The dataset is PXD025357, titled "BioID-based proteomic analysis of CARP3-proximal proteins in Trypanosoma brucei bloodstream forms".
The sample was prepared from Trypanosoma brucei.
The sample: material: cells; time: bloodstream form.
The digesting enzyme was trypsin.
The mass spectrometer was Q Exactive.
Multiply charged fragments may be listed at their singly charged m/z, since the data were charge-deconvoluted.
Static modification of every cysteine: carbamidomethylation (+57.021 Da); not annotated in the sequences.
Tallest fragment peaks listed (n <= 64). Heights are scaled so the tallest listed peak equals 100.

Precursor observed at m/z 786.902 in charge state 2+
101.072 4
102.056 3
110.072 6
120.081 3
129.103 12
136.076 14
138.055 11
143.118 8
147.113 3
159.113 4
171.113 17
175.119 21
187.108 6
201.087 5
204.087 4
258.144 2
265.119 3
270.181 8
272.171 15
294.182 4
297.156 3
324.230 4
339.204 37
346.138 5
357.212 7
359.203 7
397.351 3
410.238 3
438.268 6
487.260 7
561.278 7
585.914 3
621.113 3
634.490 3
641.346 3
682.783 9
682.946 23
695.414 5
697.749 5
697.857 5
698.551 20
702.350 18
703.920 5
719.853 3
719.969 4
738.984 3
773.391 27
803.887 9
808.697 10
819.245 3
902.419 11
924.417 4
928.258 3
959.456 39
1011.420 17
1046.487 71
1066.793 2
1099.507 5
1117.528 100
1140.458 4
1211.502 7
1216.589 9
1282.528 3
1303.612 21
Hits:
1. GIVSVASGEASQQSPR	secure
Mods: none | Chemical formula: C64H109N21O25 | Calculated monoisotopic mass: 1571.7903 Da | Intensity explained: 64% | Taxon: Trypanosoma brucei | Order taken from the database: G1-I2, G8-E9, S11-Q12
What each peak is:
- 175.119: y1+
- 272.171: y2+
- 359.203: y3+
- 487.260: y4+
- 702.350: y6+
- 773.391: y7+
- 959.456: y9+
- 1046.487: y10+
- 1117.528: y11+
- 1216.589: y12+
- 1303.612: y13+
- 171.113: b2+
- 270.181: b3+
- 357.212: b4+
- 1099.507: y11-H2O+
- 339.204: b4-H2O+
- 438.268: b5-H2O+
- 143.118: a2+
- 159.113: internal VS-CO
- 187.108: internal VS
- 201.087: internal EA
- 258.144: internal SVA
- 101.072: Q immonium
- 102.056: E immonium